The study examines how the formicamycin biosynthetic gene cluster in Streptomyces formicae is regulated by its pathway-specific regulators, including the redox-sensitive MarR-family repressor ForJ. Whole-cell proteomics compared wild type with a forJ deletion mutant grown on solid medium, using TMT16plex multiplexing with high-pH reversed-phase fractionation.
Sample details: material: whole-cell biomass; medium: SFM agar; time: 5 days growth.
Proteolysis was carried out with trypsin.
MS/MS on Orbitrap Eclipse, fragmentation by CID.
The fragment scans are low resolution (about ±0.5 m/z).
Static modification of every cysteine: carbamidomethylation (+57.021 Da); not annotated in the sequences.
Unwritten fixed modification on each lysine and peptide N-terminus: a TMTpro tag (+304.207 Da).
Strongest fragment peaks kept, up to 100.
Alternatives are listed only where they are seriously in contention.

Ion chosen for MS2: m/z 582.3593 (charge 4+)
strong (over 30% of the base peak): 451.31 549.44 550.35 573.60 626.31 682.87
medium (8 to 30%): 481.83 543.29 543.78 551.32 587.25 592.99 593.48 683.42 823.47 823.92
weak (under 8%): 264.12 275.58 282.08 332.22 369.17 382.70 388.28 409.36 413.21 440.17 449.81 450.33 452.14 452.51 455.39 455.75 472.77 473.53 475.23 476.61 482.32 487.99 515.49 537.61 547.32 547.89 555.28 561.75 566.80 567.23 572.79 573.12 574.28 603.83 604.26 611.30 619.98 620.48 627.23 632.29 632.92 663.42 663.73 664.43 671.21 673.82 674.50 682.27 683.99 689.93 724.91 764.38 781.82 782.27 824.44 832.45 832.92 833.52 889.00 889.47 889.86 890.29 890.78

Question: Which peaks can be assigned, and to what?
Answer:
451.31,y1+ +K
550.35,y2+ +V
663.42,y3+ +L
481.83,y6++ +PTT
682.87,b8++
832.45,b11++ +PTT
889.00,b12++ +L
823.47,b11-H2O++
452.14,y1+ iso1
551.32,y2+ iso1

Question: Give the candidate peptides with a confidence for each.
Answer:
* KPDGSLGTPTTLVK (prob. 0.99)

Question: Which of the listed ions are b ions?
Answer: b8, b11 and b12.